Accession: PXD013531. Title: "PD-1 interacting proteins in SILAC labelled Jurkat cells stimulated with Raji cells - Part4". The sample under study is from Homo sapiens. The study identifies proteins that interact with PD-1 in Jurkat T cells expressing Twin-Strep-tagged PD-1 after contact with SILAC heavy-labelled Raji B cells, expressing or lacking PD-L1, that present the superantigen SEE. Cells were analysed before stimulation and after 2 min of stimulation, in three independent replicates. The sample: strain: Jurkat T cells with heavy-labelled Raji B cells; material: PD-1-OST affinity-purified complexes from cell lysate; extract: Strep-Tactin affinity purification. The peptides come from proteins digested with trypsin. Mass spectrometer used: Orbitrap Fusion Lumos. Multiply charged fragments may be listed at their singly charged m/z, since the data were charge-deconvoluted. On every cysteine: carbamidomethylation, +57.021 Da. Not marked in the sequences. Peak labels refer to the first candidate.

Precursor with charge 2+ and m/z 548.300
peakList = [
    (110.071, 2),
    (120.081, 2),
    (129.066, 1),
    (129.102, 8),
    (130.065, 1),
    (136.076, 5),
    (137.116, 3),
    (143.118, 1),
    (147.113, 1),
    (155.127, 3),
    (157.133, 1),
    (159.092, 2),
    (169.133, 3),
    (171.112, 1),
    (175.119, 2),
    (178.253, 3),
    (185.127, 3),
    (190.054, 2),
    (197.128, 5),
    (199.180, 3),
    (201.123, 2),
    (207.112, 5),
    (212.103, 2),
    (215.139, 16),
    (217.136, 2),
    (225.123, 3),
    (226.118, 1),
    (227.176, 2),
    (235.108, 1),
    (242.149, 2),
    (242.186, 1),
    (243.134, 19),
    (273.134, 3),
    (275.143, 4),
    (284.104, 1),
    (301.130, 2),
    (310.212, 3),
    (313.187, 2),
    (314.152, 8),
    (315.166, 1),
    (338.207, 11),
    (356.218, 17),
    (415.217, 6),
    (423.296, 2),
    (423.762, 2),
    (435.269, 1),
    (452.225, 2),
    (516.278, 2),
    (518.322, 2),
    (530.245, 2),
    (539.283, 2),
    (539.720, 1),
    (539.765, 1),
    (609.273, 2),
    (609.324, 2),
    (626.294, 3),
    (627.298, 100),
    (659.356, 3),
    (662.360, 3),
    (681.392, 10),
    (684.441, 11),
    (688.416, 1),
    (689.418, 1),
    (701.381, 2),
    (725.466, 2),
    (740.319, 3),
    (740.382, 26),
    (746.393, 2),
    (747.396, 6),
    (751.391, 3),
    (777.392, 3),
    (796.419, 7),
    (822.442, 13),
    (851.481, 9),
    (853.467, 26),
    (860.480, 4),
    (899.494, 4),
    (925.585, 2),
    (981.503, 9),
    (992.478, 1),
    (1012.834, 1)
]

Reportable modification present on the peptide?
Yes (a heavy SILAC label on R9).

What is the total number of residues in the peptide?
Residue count: 9.

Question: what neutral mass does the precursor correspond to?
1094.585 Da; that is (m/z − 1.00728) times 2.

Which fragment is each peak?
185.127 = y1 +R[+10.0083] | 415.217 = y3 +TE | 530.245 = y4 +D | 627.298 = y5 +P | 314.152 = y5++ | 740.382 = y6 +L | 853.467 = y7 +L | 243.134 = b2 +EL | 356.218 = b3 +L | 225.123 = b2-H2O | 338.207 = b3-H2O | 215.139 = a2 | 199.180 = int LL-CO | 227.176 = int LL

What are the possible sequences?
ELLLPDTER[+10.0083]
Confidence: 99%
Alternatives: none

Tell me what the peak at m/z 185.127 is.
m/z 185.127 represents y1, namely the last residue (R), charge 1+.

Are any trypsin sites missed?
Missed cleavages: none.